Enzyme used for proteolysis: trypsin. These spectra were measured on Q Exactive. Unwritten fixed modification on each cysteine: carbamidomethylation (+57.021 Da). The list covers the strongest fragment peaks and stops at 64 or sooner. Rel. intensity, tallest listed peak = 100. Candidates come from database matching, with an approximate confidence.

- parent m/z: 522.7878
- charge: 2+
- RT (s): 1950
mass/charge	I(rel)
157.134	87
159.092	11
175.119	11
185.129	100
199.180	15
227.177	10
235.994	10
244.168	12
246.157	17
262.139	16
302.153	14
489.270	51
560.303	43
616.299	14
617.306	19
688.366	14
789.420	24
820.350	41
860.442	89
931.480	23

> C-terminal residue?
The residue is lysine (K).

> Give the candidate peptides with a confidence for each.
LAATQAGGLDK [99%]

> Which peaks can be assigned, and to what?
157.134 -> a2; 185.129 -> b2; 262.139 -> y2; 489.270 -> y5; 560.303 -> y6; 688.366 -> y7; 789.420 -> y8; 860.442 -> y9; 931.480 -> y10

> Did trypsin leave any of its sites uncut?
None.

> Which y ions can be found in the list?
y2, y5, y6, y7, y8, y9 and y10.

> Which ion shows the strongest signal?
Peak m/z 185.129 -> b2: the first 2 residues (LA), charge 1+.

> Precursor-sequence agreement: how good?
m/z (calc) = 522.7878; error = -0.1 ppm.